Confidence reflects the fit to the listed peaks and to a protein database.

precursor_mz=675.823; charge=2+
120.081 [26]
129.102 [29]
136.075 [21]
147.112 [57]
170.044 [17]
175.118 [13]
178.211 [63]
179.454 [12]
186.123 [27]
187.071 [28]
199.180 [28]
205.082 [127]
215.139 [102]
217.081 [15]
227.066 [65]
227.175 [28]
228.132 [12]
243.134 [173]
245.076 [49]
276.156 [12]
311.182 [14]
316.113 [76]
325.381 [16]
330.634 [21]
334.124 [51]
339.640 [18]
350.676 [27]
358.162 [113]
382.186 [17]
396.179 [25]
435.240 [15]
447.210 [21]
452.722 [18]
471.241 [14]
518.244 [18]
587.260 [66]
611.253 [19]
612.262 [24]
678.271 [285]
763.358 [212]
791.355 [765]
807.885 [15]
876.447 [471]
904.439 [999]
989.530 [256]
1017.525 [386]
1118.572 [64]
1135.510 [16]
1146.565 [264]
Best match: REMTC[Carbamidomethyl]LILEDA (confident, 99%)
Theoretical neutral mass: 1349.6319 Da
Matched intensity: 90%
Protein: Nudix hydrolase 8-like (LOC113492174, A0A7E5VAM1)
Protein positions: 250-260
Protein's organism: Trichoplusia ni
Residues whose order the peaks leave open: R1-T4, D10-A11
Annotation:
| m/z | ion |
|---|---|
| 187.071 | y(2)-H2O+ |
| 199.180 | LI-CO internal |
| 205.082 | y(2)+ |
| 215.139 | LE-CO internal |
| 217.081 | ED-CO internal |
| 227.066 | ED-H2O internal |
| 227.175 | LI internal |
| 243.134 | LE internal |
| 245.076 | ED internal |
| 316.113 | y(3)-H2O+ |
| 330.634 | b(5)-H2O++ |
| 334.124 | y(3)+ |
| 339.640 | b(5)++ |
| 358.162 | LED internal |
| 396.179 | b(6)++ |
| 447.210 | y(4)+ |
| 452.722 | b(7)++ |
| 518.244 | b(4)+ |
| 678.271 | b(5)+ |
| 763.358 | a(6)+ |
| 791.355 | b(6)+ |
| 876.447 | a(7)+ |
| 904.439 | b(7)+ |
| 989.530 | a(8)+ |
| 1017.525 | b(8)+ |
| 1118.572 | a(9)+ |
| 1146.565 | b(9)+ |

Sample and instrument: The study covers Spodoptera frugiperda and Trichoplusia ni. Experimental condition: strain: High Five; material: cells; extract: tryptic peptides, high pH reversed-phase prefractionated; method: MaxQuant Andromeda peak list, HCD FTMS. The proteins were cleaved with trypsin. Where isotope peaks gave a fragment's charge, it was converted to its singly charged m/z.